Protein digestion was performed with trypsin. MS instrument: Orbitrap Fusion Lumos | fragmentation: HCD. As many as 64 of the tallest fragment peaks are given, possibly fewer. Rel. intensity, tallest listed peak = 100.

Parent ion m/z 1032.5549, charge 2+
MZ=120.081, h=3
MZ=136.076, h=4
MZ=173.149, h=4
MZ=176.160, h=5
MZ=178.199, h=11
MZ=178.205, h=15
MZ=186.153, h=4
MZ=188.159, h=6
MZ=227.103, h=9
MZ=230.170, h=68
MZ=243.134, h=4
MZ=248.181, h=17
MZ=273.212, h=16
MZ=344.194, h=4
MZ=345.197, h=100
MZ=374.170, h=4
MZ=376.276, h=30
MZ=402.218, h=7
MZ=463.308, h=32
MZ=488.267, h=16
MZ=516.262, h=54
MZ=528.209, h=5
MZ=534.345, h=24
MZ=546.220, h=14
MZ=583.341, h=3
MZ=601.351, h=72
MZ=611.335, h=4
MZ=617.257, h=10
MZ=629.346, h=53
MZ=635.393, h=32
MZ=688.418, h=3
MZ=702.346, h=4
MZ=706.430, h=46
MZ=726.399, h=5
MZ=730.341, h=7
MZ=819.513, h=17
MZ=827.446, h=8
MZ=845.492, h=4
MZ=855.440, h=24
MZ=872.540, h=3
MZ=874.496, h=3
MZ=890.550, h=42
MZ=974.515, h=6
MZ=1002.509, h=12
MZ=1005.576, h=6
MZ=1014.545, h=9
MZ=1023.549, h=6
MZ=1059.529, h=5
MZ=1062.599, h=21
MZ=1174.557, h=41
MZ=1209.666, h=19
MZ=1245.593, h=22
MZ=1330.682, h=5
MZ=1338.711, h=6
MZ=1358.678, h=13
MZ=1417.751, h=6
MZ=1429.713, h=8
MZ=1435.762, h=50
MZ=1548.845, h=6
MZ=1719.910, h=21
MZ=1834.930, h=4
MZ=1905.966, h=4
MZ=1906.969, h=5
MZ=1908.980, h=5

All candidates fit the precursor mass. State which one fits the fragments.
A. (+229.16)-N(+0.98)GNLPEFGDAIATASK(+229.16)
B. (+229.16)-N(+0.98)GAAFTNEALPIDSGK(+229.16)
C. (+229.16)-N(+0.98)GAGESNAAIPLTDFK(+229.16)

Best fit: A
How many b and y ions match? 26 for A, 5 for B and 4 for C.

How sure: 99%
Peak labels: imm. F (120.081); internal PE (227.103); intact tag (230.170); b1 (345.197); internal PEF (374.170); y1 (376.276); b2 (402.218); y2 (463.308); a3 (488.267); b3 (516.262); y3 (534.345); internal PEFGD (546.220); a4 (601.351); b4-H2O (611.335); internal PEFGDA (617.257); b4 (629.346); y4 (635.393); y5-H2O (688.418); y5 (706.430); b5 (726.399); y6 (819.513); a6 (827.446); b6 (855.440); y7-H2O (872.540); y7 (890.550); a7 (974.515); b7 (1002.509); y8 (1005.576); p-H2O++ (1023.549); b8 (1059.529); y9 (1062.599); b9 (1174.557); y10 (1209.666); b10 (1245.593); a11 (1330.682); y11 (1338.711); b11 (1358.678); y12-H2O (1417.751); b12 (1429.713); y12 (1435.762); y13 (1548.845); y15 (1719.910)